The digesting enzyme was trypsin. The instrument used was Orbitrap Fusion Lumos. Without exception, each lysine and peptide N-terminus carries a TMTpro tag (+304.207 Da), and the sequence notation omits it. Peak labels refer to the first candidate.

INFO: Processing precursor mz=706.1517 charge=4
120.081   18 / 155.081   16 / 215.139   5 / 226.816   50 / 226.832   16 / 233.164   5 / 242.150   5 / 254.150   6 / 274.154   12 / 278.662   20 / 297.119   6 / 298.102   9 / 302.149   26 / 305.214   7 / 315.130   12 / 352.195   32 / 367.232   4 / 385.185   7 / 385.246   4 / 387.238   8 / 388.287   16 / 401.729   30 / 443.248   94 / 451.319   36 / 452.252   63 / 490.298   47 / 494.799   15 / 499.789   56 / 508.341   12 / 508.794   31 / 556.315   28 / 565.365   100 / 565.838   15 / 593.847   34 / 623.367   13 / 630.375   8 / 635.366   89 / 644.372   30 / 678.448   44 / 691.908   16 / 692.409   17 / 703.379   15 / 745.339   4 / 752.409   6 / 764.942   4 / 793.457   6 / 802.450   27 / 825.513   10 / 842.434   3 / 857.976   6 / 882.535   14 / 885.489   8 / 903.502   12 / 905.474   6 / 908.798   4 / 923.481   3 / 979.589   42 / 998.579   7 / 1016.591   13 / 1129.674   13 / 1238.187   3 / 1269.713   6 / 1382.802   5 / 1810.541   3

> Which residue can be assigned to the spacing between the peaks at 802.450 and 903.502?
The two peaks differ by 101.052; this matches threonine (T), residue mass 101.048.

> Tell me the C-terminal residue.
K (lysine).

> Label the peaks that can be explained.
120.081	imm(F)
155.081	PG internal
215.139	TI internal
242.150	IQ internal
278.662	b2++
297.119	QGE-H2O internal
302.149	PGF internal
305.214	cleaved tag
315.130	QGE internal
352.195	b3++
385.246	TILG internal
401.729	b4++
443.248	b5-H2O++
451.319	y1
452.252	b5++
490.298	y6++
499.789	b6-H2O++
508.794	b6++
556.315	b2
565.365	y2
593.847	b8++
635.366	b9-H2O++
644.372	b9++
678.448	y3
691.908	b10-H2O++
692.409	b10-H2O++ iso1
703.379	b3
764.942	b11++
793.457	b12++
802.450	b4
825.513	y4
857.976	b13++
882.535	y5
885.489	b5-H2O
903.502	b5
979.589	y6
998.579	b6-H2O
1016.591	b6
1129.674	b7
1269.713	b9-H2O
1382.802	b10-H2O

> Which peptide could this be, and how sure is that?
NHFVTILGTIQGEQPGFINK
Estimated confidence: high, 99%
Competing matches: none in contention

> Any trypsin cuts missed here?
No.

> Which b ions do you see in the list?
b2, b3, b4, b5, b6, b7, b8, b9, b11, b12 and b13.